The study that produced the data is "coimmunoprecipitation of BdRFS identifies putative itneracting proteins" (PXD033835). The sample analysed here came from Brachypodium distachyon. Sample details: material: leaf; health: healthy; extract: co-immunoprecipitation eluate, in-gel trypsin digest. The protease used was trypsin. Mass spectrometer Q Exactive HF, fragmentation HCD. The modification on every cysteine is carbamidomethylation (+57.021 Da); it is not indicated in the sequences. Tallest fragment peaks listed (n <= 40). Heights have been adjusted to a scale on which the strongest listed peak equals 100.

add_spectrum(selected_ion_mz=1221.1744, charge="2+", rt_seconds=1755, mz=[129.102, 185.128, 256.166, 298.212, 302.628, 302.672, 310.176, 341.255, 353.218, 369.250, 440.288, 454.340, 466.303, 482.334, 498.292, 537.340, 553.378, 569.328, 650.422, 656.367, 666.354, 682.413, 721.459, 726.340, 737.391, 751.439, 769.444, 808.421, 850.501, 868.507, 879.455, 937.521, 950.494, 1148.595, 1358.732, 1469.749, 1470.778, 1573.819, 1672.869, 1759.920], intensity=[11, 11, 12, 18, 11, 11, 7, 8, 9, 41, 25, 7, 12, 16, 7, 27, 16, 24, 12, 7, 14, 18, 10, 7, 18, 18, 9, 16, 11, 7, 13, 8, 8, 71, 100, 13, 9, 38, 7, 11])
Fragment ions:
310.176  y(2)+
808.421  y(7)+
879.455  y(8)+
950.494  y(9)+
1148.595  y(11)+
1358.732  y(13)+
1573.819  y(15)+
1759.920  y(17)+
185.128  b(2)+
298.212  b(3)+
369.250  b(4)+
482.334  b(5)+
682.413  b(7)+
769.444  b(8)+
868.507  b(9)+
129.102  y(1)-H2O+
751.439  b(8)-H2O+
850.501  b(9)-H2O+
341.255  a(4)+
454.340  a(5)+
256.166  internal ALA
Best hit: LALALAESVSQPIPTAAAANELYK, 99%
Theoretical neutral mass: 2440.3213 Da; Precursor mass error: +5.3 ppm; Share of listed intensity explained: 65%; Cleavages seen: 13 of 23; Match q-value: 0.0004; Source protein: Glyoxylate/succinic semialdehyde reductase 2, chloroplastic (LOC100843460, I1HNS6); Position in protein: 281-304; Precursor neutral mass: 2440.334 Da